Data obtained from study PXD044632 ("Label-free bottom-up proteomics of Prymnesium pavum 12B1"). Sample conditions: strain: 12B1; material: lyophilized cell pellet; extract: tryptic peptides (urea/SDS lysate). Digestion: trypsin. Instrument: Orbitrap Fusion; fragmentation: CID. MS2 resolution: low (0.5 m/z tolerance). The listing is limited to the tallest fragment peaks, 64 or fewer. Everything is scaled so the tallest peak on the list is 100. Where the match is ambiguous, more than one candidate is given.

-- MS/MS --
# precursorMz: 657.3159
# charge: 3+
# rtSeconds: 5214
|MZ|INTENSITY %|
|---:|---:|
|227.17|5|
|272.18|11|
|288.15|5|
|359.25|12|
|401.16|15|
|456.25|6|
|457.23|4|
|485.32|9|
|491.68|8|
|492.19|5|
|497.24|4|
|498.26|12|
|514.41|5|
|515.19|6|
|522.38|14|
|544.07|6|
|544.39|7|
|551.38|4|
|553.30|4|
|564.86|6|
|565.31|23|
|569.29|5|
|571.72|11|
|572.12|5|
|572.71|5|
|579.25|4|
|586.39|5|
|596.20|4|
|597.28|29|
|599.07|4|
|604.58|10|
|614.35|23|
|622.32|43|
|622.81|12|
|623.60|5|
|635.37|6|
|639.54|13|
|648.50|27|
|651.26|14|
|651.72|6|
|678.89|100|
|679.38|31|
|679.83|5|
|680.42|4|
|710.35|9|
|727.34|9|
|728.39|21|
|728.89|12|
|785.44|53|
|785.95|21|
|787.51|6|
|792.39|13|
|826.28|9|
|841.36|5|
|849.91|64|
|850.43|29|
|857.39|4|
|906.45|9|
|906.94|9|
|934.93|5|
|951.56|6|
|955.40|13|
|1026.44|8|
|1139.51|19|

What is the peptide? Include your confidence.
TGLENVITC[Carbamidomethyl]RPEDFYR
Chance of being right: 0.99

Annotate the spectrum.
485.32: y3; 826.28: y6; 491.68: y7(2+); 571.72: y8(2+); 622.32: y9(2+); 678.89: y10(2+); 728.39: y11(2+); 785.44: y12(2+); 849.91: y13(2+); 906.45: y14(2+); 934.93: y15(2+); 272.18: b3; 401.16: b4; 515.19: b5; 614.35: b6; 727.34: b7; 497.24: b5-H2O; 498.26: b5-NH3; 596.20: b6-H2O; 597.28: b6-NH3; 710.35: b7-NH3; 651.26: precursor-H2O(3+)

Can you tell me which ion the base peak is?
The ion observed at m/z 678.89 is y10(2+). It represents the last 10 residues (ITCRPEDFYR), charge 2+.